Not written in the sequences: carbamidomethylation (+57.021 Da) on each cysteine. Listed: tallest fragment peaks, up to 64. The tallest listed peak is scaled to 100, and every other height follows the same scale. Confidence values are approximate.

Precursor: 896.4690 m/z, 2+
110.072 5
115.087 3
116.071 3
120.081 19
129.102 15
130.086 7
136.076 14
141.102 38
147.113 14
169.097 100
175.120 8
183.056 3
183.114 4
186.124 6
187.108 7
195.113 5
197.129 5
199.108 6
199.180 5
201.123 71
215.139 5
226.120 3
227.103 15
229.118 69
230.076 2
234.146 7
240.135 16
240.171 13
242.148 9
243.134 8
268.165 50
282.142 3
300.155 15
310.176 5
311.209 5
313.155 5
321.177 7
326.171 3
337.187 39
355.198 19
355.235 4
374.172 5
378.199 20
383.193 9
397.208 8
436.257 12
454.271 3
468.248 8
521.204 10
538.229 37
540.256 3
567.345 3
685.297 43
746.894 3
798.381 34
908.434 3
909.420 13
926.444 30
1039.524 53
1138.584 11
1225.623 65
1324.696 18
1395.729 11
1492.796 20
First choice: DLAPAVSVLQLFCGSSK
Match probability: 99%
Mods: only the fixed ones; Formula: C79H130N20O25S; Error: -0.1 ppm; Intensity explained: 81%; Backbone bonds with an ion: 15 of 16
Fragment matches:
147.113 → y1
234.146 → y2
321.177 → y3
378.199 → y4
538.229 → y5
685.297 → y6
798.381 → y7
926.444 → y8
1039.524 → y9
1138.584 → y10
1225.623 → y11
1324.696 → y12
1395.729 → y13
1492.796 → y14
746.894 → y14++
229.118 → b2
300.155 → b3
397.208 → b4
468.248 → b5
129.102 → y1-H2O
130.086 → y1-NH3
521.204 → y5-NH3
908.434 → y8-H2O
909.420 → y8-NH3
282.142 → b3-H2O
201.123 → a2
141.102 → int. AP-CO
169.097 → int. AP
187.108 → int. VS
240.135 → int. APA
242.148 → int. LQ
268.165 → int. PAV
355.198 → int. PAVS
355.235 → int. LQL
120.081 → imm F

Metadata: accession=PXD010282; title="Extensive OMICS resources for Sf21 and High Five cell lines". The study covers Spodoptera frugiperda and Trichoplusia ni. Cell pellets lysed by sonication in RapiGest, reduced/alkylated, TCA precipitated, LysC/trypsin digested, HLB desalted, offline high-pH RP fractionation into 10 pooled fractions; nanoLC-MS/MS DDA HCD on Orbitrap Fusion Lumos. Sample details: strain: Sf21; material: cells; extract: tryptic peptides, high pH reversed-phase prefractionated; method: MaxQuant Andromeda peak list, HCD FTMS. Cleavage enzyme: trypsin. Charge deconvolution was applied to those fragments whose charge was readable.